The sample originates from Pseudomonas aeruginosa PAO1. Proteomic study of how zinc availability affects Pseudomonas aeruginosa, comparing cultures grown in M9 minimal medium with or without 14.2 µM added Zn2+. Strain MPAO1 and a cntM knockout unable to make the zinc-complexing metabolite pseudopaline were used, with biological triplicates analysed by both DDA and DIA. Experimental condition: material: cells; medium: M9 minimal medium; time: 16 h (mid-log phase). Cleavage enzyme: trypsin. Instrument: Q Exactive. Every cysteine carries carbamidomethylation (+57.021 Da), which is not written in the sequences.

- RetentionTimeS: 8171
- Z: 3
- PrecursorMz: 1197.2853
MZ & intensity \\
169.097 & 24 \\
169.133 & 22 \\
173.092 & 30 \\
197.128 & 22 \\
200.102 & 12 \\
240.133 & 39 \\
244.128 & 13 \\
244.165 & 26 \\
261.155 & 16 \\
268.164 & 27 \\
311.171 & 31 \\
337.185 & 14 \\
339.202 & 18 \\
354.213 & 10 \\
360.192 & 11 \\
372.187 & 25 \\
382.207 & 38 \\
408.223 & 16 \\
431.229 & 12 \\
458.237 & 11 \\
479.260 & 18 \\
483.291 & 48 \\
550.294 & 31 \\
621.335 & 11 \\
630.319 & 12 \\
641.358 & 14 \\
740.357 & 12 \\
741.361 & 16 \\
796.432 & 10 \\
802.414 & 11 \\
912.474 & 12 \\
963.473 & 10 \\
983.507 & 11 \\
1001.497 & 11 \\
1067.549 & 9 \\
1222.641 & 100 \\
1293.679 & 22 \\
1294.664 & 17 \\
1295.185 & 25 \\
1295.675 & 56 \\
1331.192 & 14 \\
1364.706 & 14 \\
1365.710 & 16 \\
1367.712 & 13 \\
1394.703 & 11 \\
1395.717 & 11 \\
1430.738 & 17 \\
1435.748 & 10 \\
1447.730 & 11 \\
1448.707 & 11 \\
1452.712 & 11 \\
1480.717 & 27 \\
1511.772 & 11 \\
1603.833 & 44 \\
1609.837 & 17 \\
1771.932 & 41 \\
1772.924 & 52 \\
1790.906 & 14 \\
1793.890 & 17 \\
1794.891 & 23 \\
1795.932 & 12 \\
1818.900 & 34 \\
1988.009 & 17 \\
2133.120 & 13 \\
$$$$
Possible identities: no confident match
Neutral mass: 3588.834 Da